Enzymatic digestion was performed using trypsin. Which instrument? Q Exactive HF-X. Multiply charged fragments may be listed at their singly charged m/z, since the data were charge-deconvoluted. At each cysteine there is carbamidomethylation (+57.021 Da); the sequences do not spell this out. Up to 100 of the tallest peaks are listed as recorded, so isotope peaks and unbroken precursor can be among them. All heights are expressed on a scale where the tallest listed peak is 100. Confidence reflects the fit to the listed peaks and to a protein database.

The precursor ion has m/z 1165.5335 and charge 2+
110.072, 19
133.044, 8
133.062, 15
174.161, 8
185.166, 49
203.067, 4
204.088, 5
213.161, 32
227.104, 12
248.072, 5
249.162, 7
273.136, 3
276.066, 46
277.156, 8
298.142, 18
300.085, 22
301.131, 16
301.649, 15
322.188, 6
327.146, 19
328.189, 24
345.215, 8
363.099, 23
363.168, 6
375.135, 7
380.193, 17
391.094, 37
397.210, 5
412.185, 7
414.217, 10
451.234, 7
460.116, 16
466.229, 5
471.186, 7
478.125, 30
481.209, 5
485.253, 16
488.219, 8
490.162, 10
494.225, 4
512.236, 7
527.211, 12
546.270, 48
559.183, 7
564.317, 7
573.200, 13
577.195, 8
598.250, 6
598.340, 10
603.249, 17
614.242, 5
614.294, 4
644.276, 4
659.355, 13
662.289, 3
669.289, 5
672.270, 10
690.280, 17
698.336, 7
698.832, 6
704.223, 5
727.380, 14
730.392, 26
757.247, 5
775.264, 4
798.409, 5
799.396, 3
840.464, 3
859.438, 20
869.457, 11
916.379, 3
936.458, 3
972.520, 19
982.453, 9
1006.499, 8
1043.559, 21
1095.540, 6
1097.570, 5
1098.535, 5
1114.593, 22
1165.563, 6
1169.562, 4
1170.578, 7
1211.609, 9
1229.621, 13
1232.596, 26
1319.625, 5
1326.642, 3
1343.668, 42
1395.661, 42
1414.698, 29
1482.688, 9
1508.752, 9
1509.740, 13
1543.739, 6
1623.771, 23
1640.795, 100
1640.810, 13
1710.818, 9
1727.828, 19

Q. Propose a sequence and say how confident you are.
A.
  IVDCDSPEANDAALEALHYIN - secure

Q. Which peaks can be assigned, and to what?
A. y(1) (133.06) | y(4) (546.27) | y(5) (659.36) | y(6) (730.39) | y(7) (859.44) | y(8) (972.52) | y(9) (1043.56) | y(10) (1114.59) | y(11) (1229.62) | y(12) (1343.67) | y(13) (1414.70) | y(14) (1543.74) | y(15) (1640.80) | y(16) (1727.83) | b(2) (213.16) | b(3) (328.19) | b(4) (488.22) | b(5) (603.25) | b(6) (690.28) | b(8) (916.38) | y(10)-NH3 (1097.57) | y(11)-H2O (1211.61) | y(12)-NH3 (1326.64) | y(15)-NH3 (1623.77) | y(16)-NH3 (1710.82) | b(6)-H2O (672.27) | a(2) (185.17) | a(6) (662.29) | int DS (203.07) | int PE (227.10) | int DC-CO (248.07) | int YI-CO (249.16) | int HY-CO (273.14) | int DC (276.07) | int YI (277.16) | int PEA (298.14) | int HY (301.13) | int ALH (322.19) | int CDS (363.10) | int VDC (375.14) | int DCD (391.09) | int PEAN (412.19) | int LHY (414.22) | int EALH (451.23) | int DCDS (478.13) | int ALHY (485.25) | int VDCD (490.16) | int PEAND (527.21) | int PEANDA (598.25) | H immonium (110.07) | C(cam) immonium (133.04)

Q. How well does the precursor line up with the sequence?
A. Calc. m/z 1165.5339, error -0.3 ppm.

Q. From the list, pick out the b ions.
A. b2, b3, b4, b5, b6 and b8.